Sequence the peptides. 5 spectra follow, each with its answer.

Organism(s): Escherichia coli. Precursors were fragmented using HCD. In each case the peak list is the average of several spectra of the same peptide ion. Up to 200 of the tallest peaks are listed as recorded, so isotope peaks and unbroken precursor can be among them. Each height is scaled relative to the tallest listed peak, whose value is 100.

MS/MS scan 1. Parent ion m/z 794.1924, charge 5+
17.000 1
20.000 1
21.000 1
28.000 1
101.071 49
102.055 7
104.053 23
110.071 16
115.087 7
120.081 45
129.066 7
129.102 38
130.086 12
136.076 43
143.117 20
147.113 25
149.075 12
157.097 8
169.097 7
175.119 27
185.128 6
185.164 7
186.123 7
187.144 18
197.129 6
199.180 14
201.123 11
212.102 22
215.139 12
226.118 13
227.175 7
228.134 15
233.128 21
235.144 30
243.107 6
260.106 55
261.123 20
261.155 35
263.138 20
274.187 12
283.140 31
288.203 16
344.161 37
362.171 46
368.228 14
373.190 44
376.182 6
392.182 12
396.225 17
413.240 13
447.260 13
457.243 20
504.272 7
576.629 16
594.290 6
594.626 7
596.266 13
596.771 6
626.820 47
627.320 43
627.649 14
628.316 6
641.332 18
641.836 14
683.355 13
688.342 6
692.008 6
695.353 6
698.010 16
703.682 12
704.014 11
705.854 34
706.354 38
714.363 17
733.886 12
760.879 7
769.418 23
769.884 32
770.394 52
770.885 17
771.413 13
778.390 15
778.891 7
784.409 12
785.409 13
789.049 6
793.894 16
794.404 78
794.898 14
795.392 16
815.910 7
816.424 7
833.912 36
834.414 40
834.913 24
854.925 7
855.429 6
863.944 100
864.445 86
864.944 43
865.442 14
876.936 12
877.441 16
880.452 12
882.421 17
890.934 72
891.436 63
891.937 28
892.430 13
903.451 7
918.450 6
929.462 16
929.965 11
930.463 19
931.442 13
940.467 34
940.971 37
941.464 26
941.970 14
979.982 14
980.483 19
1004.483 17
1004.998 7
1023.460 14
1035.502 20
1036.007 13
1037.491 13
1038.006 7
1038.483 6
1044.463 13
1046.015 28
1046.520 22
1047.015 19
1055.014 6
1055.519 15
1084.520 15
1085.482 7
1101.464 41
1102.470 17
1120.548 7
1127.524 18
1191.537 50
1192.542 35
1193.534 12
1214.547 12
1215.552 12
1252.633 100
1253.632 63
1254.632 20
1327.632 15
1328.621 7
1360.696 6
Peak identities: 1252.63 y11; 863.94 y15²⁺; 864.45 y15²⁺ isotope; 890.93 b15²⁺; 1253.63 y11 isotope; 891.44 b15²⁺ isotope; 770.39 b13²⁺ isotope; 101.07 immonium Q; 626.82 y11²⁺; 362.17 PYT internal; 120.08 immonium F; 373.19 PAGF internal; 627.32 y11²⁺ isotope; 136.08 immonium Y; 864.94 y15²⁺ 2nd isotope; 834.41 b14²⁺ isotope; 706.35 b12²⁺ isotope; 129.10 y1-H2O; 940.97 b16²⁺ isotope; 344.16 PYT-H2O internal; 833.91 b14²⁺; 261.16 y2; 940.47 b16²⁺; 705.85 b12²⁺; 769.88 b13²⁺; 235.14 a2; 891.94 b15²⁺ 2nd isotope; 941.46 b16²⁺ 2nd isotope; 147.11 y1; 834.91 b14²⁺ 2nd isotope; 104.05 immonium M; 233.13 PY-CO internal; 1035.50 y18-H2O²⁺; 263.14 b2; 1254.63 y11 2nd isotope; 261.12 PY internal; 980.48 y17²⁺ isotope; 930.46 y16²⁺ 2nd isotope; 187.14 TL-CO internal; 641.33 b11²⁺; 770.89 b13²⁺ 2nd isotope; 882.42 b15-NH3²⁺; 110.07 immonium H; 929.46 y16²⁺; 1055.52 b18²⁺; 941.97 b16²⁺ 3rd isotope; 865.44 y15²⁺ 3rd isotope; 979.98 y17²⁺; 641.84 b11²⁺ isotope; 226.12 PAG internal; 892.43 b15²⁺ 3rd isotope; 1036.01 y18-H2O²⁺ isotope; 683.36 y12²⁺; 733.89 y13²⁺; 130.09 y1-NH3; 784.41 b6; 392.18 b3; 215.14 TL internal; 880.45 y7; 929.97 y16²⁺ isotope; 201.12 LS internal; 169.10 PA internal; 504.27 y4; 102.06 immonium E; 1005.00 b17²⁺; 129.07 AG internal; 760.88 b13-H2O²⁺; 594.63 b15³⁺ isotope; 243.11 QN internal; 376.18 y3; 197.13 TL-H2O internal; 594.29 b15³⁺
What it could be: {"YVEVHRPLSAEEQQNVQ[+0.9840]TMPYTLPAGFTQFKDNK": 0.95, "YVEVHRPLSAEEQQN[+0.9840]VQTMPYTLPAGFTQFKDNK": 0.05}
PTMs: deamidation on Q17; Matched intensity: 63%; Bond coverage: 20 of 33; Protein match: Probable L,D-transpeptidase YnhG (ynhG, P76193)

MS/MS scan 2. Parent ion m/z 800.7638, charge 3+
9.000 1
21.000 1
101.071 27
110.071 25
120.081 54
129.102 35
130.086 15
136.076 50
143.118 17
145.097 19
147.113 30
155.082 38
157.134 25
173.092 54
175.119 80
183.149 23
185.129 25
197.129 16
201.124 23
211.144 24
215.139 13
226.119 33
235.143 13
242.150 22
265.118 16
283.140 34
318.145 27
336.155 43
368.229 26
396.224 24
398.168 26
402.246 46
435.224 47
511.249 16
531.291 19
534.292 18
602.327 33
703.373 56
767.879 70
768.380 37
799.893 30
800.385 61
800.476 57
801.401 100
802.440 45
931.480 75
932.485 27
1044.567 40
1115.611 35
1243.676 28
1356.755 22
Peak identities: 175.12 y1; 703.37 y7; 120.08 immonium F; 173.09 b2; 435.22 b4; 402.25 y4; 802.44 y8; 336.16 b3; 155.08 b2-H2O; 1115.61 y11; 283.14 PQG internal; 602.33 y6; 226.12 PQ internal; 1243.68 y12; 318.15 b3-H2O; 101.07 immonium Q; 398.17 DPQG internal; 185.13 AI internal; 157.13 AI-CO internal; 396.22 PQGI internal; 201.12 VT internal; 242.15 IQ internal; 145.10 a2; 531.29 y5; 534.29 b5; 265.12 TF[+15.9949] internal
What it could be: {"ATF[+15.9949]VVDPQGIIQAIEVTAEGIGR": 0.99}
PTMs: oxidation on F3; Matched intensity: 52%; Bond coverage: 12 of 22; Protein match: Alkyl hydroperoxide reductase C (ahpC, P0AE08)

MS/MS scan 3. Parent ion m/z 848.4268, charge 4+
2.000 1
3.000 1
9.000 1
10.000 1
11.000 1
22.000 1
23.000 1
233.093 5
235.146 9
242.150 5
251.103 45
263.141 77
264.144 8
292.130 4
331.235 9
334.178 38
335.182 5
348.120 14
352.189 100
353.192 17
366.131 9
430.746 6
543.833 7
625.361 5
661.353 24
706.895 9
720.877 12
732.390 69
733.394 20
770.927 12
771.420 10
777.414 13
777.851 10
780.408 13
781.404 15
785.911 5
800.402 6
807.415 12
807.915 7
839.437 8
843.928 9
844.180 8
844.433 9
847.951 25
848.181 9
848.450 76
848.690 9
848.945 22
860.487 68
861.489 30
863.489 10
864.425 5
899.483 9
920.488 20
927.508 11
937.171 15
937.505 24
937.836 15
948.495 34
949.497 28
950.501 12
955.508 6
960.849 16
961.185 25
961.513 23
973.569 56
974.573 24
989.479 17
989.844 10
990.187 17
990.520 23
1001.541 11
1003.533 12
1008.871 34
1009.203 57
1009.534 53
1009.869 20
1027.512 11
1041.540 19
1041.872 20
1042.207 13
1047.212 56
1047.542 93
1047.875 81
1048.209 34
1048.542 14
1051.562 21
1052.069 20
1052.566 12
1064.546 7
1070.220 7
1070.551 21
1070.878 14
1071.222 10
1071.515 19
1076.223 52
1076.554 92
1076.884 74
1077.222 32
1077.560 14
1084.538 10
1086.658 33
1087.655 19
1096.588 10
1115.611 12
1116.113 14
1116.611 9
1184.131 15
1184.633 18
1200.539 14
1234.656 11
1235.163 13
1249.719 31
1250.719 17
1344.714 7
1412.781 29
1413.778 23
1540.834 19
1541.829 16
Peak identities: 732.39 y7; 860.49 y8; 973.57 y9; 251.10 b2; 1086.66 y10; 1249.72 y11; 861.49 y8 isotope; 1412.78 y12; 661.35 y6; 974.57 y9 isotope; 1413.78 y12 isotope; 1051.56 y18²⁺; 733.39 y7 isotope; 1052.07 y18²⁺ isotope; 1540.83 y13; 1087.66 y10 isotope; 1184.63 y20²⁺ isotope; 1250.72 y11 isotope; 1541.83 y13 isotope; 1184.13 y20²⁺; 1116.11 y19²⁺ isotope; 348.12 b3-H2O; 1235.16 y21²⁺ isotope; 770.93 y13²⁺; 1115.61 y19²⁺; 1052.57 y18²⁺ 2nd isotope; 927.51 y16²⁺; 1234.66 y21²⁺; 771.42 y13²⁺ isotope; 331.24 y3; 843.93 parent-H2O⁴⁺; 844.43 parent-NH3⁴⁺ isotope; 706.90 y12²⁺; 1116.61 y19²⁺ 2nd isotope; 366.13 b3; 844.18 parent-NH3⁴⁺; 543.83 y10²⁺; 430.75 y8²⁺; 233.09 b2-H2O; 625.36 y11²⁺; 242.15 IQ internal; 785.91 y28⁴⁺; 292.13 QY internal
What it could be: {"YSDGSAN[+0.9840]NLTHKTFEAIQYYLLKASNELAK": 0.90, "YSDGSANN[+0.9840]LTHKTFEAIQYYLLKASNELAK": 0.10}
PTMs: deamidation on N7; Matched intensity: 32%; Bond coverage: 16 of 29; Protein match: Ribonucleoside-diphosphate reductase 1 subunit alpha (nrdA, P00452)

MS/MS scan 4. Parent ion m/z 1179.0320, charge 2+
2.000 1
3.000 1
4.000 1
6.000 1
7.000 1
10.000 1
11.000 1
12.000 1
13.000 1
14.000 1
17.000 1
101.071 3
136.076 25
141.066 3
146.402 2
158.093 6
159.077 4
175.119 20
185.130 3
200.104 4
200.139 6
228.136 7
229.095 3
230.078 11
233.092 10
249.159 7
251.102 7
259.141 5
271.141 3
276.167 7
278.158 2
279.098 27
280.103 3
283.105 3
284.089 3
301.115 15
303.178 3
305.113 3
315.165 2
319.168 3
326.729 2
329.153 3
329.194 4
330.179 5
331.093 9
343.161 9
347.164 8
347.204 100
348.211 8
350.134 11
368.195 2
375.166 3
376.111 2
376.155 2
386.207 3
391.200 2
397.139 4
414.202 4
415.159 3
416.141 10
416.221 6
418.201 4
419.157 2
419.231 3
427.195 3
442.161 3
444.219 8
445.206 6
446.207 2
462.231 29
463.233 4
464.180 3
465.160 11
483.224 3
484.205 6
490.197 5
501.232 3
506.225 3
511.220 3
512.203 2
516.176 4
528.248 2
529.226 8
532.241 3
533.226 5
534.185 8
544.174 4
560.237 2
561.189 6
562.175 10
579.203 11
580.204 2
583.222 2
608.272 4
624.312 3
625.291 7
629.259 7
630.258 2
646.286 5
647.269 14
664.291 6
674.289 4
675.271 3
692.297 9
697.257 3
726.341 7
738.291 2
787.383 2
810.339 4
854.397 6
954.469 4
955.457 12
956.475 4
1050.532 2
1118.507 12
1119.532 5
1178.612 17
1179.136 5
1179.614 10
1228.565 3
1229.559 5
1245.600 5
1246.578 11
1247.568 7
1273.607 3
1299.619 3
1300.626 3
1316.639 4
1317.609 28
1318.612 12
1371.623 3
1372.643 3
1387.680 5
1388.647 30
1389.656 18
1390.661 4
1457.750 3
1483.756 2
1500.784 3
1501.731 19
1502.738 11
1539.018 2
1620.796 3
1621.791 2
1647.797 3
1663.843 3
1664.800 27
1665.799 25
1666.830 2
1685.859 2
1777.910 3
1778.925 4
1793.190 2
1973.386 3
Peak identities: 347.20 y3; 1388.65 y12; 462.23 y4; 1317.61 y11; 1664.80 y14; 279.10 b2; 136.08 immonium Y; 1665.80 y14 isotope; 175.12 y1; 1501.73 y13; 1389.66 y12 isotope; 1318.61 y11 isotope; 955.46 y8; 1118.51 y9; 1246.58 y10; 465.16 b4; 1502.74 y13 isotope; 350.13 b3; 562.18 b5-H2O; 444.22 y4-H2O; 348.21 y3 isotope; 1247.57 y10 isotope; 251.10 a2; 276.17 y2; 625.29 y5; 726.34 y6; 854.40 y7; 445.21 y4-NH3; 158.09 y1-NH3; 330.18 y3-NH3; 259.14 y2-NH3; 200.10 AQ internal; 956.48 y8 isotope; 463.23 y4 isotope; 329.19 y3-H2O; 1390.66 y12 2nd isotope; 608.27 y5-NH3; 271.14 AAQ internal; 280.10 b2 isotope; 419.23 YLAA internal; 185.13 LA internal; 1372.64 y12-NH3 isotope; 101.07 immonium Q; 1228.57 y10-H2O; 1371.62 y12-NH3; 446.21 y4-NH3 isotope
What it could be: {"YDAN[+0.9840]N[+0.9840]IYLAAQYTQTYN[+0.9840]ATR": 0.99}
PTMs: deamidation on N4, deamidation on N5 and deamidation on N17; Matched intensity: 56%; Bond coverage: 17 of 19; Protein match: Outer membrane porin C (ompC, P06996)

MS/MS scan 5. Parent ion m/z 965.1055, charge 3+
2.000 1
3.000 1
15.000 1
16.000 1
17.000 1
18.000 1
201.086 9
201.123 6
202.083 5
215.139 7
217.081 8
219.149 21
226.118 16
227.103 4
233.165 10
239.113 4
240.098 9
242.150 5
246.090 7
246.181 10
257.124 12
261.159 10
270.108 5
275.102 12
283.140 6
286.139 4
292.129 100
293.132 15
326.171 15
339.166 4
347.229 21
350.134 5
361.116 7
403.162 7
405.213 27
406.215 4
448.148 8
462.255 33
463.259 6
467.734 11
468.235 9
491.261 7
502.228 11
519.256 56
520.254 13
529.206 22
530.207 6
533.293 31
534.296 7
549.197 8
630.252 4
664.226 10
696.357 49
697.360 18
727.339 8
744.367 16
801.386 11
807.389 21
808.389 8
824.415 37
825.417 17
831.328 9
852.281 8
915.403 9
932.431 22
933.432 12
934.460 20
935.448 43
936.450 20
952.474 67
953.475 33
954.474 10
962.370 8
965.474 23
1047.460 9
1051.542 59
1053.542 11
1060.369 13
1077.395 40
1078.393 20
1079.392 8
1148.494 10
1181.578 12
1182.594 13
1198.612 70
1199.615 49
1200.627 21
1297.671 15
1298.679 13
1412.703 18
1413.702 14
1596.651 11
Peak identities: 292.13 b2; 1198.61 y10; 952.47 y8; 1051.54 y9; 519.26 b4; 1199.62 y10 isotope; 696.36 y6; 935.45 y8-NH3; 824.42 y7; 953.48 y8 isotope; 462.26 y4; 533.29 y5; 405.21 b3; 529.21 PQGMD internal; 932.43 b8; 347.23 y3; 807.39 y7-NH3; 1200.63 y10 2nd isotope; 934.46 y8-H2O; 936.45 y8-NH3 isotope; 1412.70 y12; 697.36 y6 isotope; 825.42 y7 isotope; 744.37 b6; 226.12 PQ internal; 293.13 b2 isotope; 1297.67 y11; 1413.70 y12 isotope; 520.25 b4 isotope; 1298.68 y11 isotope; 1182.59 y10-NH3 isotope; 275.10 b2-NH3; 933.43 b8 isotope; 1181.58 y10-NH3; 257.12 QQ internal; 467.73 y8-H2O²⁺; 801.39 b7; 502.23 b4-NH3; 246.18 y2; 954.47 y8 2nd isotope; 915.40 b8-NH3; 1047.46 b9; 468.24 y8-H2O²⁺ isotope; 808.39 y7-NH3 isotope; 217.08 DT internal; 727.34 b6-NH3; 491.26 a4; 534.30 y5 isotope; 283.14 PQG internal; 201.12 TV internal; 463.26 y4 isotope; 530.21 PQGMD internal isotope; 350.13 YAD internal; 242.15 QL internal; 406.22 b3 isotope; 630.25 PQGMDT internal
What it could be: {"YQLNPQGMDTSN[+0.9840]MDVFVQQYADTVK": 0.99}
PTMs: deamidation on N12; Matched intensity: 79%; Bond coverage: 18 of 24; Protein match: Thiol:disulfide interchange protein DsbA (dsbA, P0AEG4)